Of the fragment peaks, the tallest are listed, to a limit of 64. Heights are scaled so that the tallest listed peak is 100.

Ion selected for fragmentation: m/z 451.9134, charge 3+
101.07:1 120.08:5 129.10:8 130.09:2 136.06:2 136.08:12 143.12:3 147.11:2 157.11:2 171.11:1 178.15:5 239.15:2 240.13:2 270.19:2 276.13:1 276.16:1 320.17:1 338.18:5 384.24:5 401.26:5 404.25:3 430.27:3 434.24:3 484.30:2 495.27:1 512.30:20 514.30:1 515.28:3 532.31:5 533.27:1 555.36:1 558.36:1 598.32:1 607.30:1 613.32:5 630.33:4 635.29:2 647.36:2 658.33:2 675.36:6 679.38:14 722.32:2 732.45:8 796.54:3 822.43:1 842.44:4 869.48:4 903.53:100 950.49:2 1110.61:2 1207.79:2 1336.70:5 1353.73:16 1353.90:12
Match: RLNQYFQKEK (0.99)
Modified residues: none | Chemical formula: C61H96N18O17 | Monoisotopic mass: 1352.7201 Da | Mass error: -1.3 ppm | Explained intensity: 41% | Protein: ATP-dependent RNA helicase A (DHX9, Q08211)
Peak assignments: 101.07 [imm(Q)], 120.08 [imm(F)], 129.10 [y1-H2O], 130.09 [y1-NH3], 136.08 [imm(Y)], 147.11 [y1], 270.19 [b2], 276.16 [y2], 338.18 [b5^2+], 384.24 [b3], 404.25 [y3], 484.30 [a4], 495.27 [b4-NH3], 512.30 [b4], 514.30 [y4-H2O], 515.28 [y4-NH3], 532.31 [y4], 533.27 [internal FQKE], 647.36 [a5], 658.33 [b5-NH3], 675.36 [b5], 679.38 [y5], 822.43 [b6], 842.44 [y6], 950.49 [b7], 1353.73 [precursor]

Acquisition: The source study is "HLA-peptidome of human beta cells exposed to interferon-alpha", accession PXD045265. Species sampled: Homo sapiens. Recorded for this sample: strain: ECN90 beta-cell line; material: pancreatic beta cells; treatment: interferon-alpha; fraction: odd HPLC fractions pool. Digestion: none; peptides measured without protease treatment. Data acquired on Q Exactive HF.